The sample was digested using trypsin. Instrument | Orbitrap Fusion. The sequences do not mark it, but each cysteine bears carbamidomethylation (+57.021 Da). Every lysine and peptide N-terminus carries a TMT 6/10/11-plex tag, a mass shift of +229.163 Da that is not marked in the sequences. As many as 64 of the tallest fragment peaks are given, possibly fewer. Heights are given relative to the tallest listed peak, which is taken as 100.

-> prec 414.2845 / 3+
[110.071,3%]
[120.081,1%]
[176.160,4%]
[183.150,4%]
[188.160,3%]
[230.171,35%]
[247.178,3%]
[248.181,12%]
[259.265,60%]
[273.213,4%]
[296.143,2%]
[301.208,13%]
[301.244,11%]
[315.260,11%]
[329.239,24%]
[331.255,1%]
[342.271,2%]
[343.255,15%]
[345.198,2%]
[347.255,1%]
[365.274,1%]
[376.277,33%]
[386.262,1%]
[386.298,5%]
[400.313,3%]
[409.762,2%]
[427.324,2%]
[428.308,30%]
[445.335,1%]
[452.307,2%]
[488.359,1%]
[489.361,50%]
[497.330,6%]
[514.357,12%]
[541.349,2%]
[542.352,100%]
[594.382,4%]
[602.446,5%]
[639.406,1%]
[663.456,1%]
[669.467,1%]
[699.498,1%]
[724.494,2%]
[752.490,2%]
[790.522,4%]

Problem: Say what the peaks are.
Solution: y1+ = 376.277, y2+ = 489.361, y3+ = 602.446, y4+ = 699.498, b1+ = 329.239, b2+ = 428.308, b3+ = 542.352, b4+ = 639.406, b5+ = 752.490, a1+ = 301.244, a2+ = 400.313, a3+ = 514.357, a5+ = 724.494, tag ion = 230.171

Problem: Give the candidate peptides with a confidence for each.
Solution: VVNPLIK
Probability correct: 99%
Other candidates: -

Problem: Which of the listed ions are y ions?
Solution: y1, y2, y3 and y4.

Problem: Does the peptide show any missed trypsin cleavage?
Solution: None present.

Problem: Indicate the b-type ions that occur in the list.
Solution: b1, b2, b3, b4 and b5.

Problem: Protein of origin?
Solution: Flotillin-like protein FloA (floA, P54466), residues 59 to 65.